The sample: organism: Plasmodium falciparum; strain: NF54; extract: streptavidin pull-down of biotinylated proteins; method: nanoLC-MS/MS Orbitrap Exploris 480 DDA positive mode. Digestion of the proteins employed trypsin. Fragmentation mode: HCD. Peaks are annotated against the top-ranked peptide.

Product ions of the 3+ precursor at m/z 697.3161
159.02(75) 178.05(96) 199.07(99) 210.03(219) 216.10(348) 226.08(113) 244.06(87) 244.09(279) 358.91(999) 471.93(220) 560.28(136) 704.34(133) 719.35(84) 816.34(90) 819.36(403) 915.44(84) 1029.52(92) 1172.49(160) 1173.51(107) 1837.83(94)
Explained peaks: 704.34 is y6, 819.36 is y7, 244.09 is b2, 1172.49 is b10, 226.08 is b2-H2O, 216.10 is a2
Candidates, best first:
1. NEIDKLDNDDVDNNNTNK: weak, 60%
Neutral mass: 2088.926 Da